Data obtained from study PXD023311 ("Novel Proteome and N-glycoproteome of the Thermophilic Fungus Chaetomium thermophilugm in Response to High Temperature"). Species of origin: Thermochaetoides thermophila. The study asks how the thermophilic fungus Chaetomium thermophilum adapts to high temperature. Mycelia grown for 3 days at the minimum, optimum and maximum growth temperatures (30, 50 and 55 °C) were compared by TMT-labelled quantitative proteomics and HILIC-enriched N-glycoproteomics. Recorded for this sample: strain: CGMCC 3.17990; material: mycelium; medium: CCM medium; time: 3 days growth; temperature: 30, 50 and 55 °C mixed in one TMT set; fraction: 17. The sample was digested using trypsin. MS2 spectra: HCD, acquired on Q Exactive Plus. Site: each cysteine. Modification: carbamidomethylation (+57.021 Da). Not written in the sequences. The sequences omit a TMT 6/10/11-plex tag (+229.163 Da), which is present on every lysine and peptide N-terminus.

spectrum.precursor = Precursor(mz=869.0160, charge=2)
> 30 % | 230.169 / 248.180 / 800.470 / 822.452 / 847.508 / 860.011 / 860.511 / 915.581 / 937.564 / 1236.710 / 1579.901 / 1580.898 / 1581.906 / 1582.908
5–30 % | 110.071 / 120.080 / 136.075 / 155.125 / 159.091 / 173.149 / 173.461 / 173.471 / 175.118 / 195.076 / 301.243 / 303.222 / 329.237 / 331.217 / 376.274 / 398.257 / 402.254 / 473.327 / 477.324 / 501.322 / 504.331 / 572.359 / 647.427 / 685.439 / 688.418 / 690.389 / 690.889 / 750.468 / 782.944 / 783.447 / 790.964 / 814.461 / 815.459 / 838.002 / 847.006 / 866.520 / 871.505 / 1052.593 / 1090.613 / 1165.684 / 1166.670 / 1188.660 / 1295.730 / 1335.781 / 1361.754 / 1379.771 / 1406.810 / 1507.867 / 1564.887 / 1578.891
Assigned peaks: none
Suggested sequence: none found